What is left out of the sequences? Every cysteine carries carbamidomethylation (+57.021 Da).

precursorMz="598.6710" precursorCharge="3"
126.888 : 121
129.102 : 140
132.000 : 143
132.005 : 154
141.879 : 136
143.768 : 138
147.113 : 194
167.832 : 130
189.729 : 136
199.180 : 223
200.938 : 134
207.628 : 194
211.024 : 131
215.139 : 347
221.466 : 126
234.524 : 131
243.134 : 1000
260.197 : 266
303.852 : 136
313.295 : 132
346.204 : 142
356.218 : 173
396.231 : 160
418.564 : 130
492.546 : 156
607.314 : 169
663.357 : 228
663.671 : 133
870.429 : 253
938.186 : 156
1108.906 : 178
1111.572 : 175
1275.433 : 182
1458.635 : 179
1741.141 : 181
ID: LELLLTAGIGSDHVDLK
Confidence: probable, 90%
Elemental formula: C80H136N20O26; Backbone bonds with an ion: 7 of 16; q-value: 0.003; Stretches of unproven order: L1-E2, L5-T6, A7-I9, G10-D15
Annotated peaks:
243.134: b2
215.139: a2
260.197: y2
870.429: y8
663.357: y13(2+)
147.113: y1
1111.572: y11
356.218: b3
129.102: y1-H2O

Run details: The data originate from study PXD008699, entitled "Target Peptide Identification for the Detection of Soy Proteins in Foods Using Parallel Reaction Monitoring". organism=Glycine max. The sample: material: seed (soy ingredient); extract: Tris-HCl urea DTT PVPP buffer, tryptic digest. Digestion protease: trypsin. Measured on Q Exactive (HCD).